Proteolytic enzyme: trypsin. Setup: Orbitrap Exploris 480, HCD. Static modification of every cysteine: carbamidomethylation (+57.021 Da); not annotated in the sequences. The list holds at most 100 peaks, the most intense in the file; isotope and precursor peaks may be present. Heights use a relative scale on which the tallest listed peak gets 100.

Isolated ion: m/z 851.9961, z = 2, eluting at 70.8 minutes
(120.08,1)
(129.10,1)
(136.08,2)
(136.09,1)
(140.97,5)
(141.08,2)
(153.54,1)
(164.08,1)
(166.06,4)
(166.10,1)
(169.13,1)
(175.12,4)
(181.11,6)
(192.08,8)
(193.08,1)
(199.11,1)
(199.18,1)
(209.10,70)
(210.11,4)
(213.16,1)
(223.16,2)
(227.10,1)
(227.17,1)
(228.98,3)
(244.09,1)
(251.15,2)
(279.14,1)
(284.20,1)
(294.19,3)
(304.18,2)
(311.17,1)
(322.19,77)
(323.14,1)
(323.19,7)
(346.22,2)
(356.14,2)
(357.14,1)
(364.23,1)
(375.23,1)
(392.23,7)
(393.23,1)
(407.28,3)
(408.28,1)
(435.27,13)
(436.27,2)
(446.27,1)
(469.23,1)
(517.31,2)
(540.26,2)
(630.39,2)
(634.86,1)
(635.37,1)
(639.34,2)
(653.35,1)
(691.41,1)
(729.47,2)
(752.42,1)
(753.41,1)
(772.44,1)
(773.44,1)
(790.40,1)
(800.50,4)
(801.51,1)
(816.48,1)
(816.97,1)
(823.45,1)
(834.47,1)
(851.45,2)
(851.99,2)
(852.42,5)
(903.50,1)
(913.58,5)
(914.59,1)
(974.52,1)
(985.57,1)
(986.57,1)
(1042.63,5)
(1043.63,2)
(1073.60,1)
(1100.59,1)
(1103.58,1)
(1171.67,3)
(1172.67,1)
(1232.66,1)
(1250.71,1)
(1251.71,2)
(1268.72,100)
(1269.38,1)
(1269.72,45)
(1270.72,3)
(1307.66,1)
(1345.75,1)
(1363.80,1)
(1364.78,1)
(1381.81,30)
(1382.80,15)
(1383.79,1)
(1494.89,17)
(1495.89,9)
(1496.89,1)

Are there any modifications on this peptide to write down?
No, there is none to report.

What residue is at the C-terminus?
Arginine, i.e. R.

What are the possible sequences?
AHILPEELAVIAASIR
How sure: 99%

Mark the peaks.
175.12: y1; 181.11: a2; 199.11: internal PE-CO; 199.18: internal IL-CO; 209.10: b2; 210.11: b2 M+1; 213.16: internal VI; 223.16: internal HI-CO; 227.10: internal PE; 227.17: internal IL; 251.15: internal HI; 284.20: internal LAV; 294.19: a3; 304.18: b3-H2O; 322.19: b3; 323.19: b3 M+1; 356.14: internal PEE; 364.23: internal HIL; 375.23: y3; 407.28: a4; 408.28: a4 M+1; 435.27: b4; 436.27: b4 M+1; 446.27: y4; 469.23: internal LPEE; 517.31: y5; 540.26: internal PEELA; 630.39: y6; 634.86: y12++; 635.37: y12++ M+1; 639.34: internal PEELAV; 691.41: y13++; 729.47: y7; 800.50: y8; 801.51: y8 M+1; 816.48: y15++; 851.99: precursor++; 903.50: b8; 913.58: y9; 914.59: y9 M+1; 974.52: b9; 1042.63: y10; 1043.63: y10 M+1; 1073.60: b10; 1171.67: y11; 1172.67: y11 M+1; 1250.71: y12-H2O; 1251.71: y12-H2O M+1; 1268.72: y12; 1269.72: y12 M+1; 1270.72: y12 M+2; 1363.80: y13-H2O; 1364.78: y13-NH3; 1381.81: y13; 1382.80: y13 M+1; 1383.79: y13 M+2; 1494.89: y14; 1495.89: y14 M+1; 1496.89: y14 M+2

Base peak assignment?
The ion at m/z 1268.72 is y12, corresponding to the last 12 residues (PEELAVIAASIR), charge 1+.

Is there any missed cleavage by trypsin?
There are none.